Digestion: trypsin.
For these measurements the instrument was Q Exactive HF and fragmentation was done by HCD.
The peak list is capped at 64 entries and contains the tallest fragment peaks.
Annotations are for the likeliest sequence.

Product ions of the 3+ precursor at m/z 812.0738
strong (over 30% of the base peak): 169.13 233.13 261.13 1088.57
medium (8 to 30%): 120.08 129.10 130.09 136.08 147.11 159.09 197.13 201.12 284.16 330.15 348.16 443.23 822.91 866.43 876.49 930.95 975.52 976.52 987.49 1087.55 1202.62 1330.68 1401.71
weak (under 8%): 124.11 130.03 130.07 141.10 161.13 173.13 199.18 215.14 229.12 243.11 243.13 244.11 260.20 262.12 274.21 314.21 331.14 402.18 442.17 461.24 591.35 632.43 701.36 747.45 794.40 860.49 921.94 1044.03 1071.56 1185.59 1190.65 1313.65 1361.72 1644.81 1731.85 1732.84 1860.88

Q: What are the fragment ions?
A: 147.11 [y1] | 260.20 [y2] | 591.35 [y5] | 747.45 [y6] | 876.49 [y7] | 1088.57 [y9] | 1202.62 [y10] | 1330.68 [y11] | 1401.71 [y12] | 701.36 [y12 2+] | 794.40 [y13 2+] | 1644.81 [y14] | 822.91 [y14 2+] | 1731.85 [y15] | 866.43 [y15 2+] | 1860.88 [y16] | 930.95 [y16 2+] | 987.49 [y17 2+] | 1044.03 [y18 2+] | 1087.55 [y19 2+] | 261.13 [b2] | 348.16 [b3] | 461.24 [b4] | 129.10 [y1-H2O] | 130.09 [y1-NH3] | 1185.59 [y10-NH3] | 1313.65 [y11-NH3] | 921.94 [y16-H2O 2+] | 197.13 [b2-CH4SO] | 284.16 [b3-CH4SO] | 330.15 [b3-H2O] | 443.23 [b4-H2O] | 233.13 [a2] | 173.13 [IS-CO internal] | 201.12 [IS internal] | 215.14 [IE-CO internal] | 243.11 [QN internal] | 243.13 [IE internal] | 244.11 [GW internal] | 314.21 [ISL internal] | 331.14 [SGW internal] | 402.18 [SGWA internal] | 120.08 [imm F] | 159.09 [imm W] | 1732.84 [y15 13C]

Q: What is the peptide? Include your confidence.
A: M[+15.9949]ISLIESGWAQNPDERPSFLK
Estimated confidence: confident

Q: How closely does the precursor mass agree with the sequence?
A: Calc. m/z 812.0739, error -0.1 ppm.

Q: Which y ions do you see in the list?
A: y1, y2, y5, y6, y7, y9, y10, y11, y12, y13, y14, y15, y16, y17, y18 and y19.